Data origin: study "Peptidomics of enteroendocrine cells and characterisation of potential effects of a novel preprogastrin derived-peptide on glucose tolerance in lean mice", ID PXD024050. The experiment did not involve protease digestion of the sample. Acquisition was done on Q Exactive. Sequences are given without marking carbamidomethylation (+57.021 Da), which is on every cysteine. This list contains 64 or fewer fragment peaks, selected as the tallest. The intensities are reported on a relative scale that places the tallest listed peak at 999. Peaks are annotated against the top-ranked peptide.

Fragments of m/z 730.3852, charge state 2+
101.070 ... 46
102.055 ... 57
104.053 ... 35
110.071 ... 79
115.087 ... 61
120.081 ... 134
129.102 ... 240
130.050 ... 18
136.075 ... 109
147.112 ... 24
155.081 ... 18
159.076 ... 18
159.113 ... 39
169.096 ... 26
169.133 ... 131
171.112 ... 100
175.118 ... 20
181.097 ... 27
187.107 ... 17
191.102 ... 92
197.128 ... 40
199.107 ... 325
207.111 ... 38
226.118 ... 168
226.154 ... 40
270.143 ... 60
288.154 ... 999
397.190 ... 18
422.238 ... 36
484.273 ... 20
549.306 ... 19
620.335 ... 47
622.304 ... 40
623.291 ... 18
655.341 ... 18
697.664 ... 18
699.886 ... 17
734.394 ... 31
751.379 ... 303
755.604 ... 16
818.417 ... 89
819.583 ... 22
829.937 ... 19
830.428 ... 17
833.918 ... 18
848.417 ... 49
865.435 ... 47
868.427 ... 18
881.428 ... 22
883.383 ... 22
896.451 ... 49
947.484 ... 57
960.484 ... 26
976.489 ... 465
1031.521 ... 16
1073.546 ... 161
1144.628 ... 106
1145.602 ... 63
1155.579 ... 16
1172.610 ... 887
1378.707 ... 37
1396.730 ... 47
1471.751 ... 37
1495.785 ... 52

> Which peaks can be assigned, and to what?
y2 191.102
y3 288.154
y5 484.273
b2 226.154
b5 549.306
b6 620.335
b7 751.379
b9 976.489
b10 1073.546
b11 1172.610
y3-H2O 270.143
b8-H2O 830.428
b11-NH3 1155.579
internal PA 169.096
internal PV-CO 169.133
internal PT-CO 171.112
internal PT-H2O 181.097
internal PV 197.128
internal PT 199.107
internal PQ 226.118
internal PPAM 397.190
internal PQPV 422.238
internal PPAMPQ 622.304
immonium Q 101.070
immonium E 102.055
immonium M 104.053

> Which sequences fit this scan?
KPEPPAMPQPVPTA
How sure: confident

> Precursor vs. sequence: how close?
+1.2 ppm, based on a calculated m/z of 730.3843.

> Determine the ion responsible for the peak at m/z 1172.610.
That's b11 at m/z 1172.610, in other words the first 11 residues (KPEPPAMPQPV), charge 1+.

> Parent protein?
Small ribosomal subunit protein uS3 (Rps3, P62908), residues 230 to 243.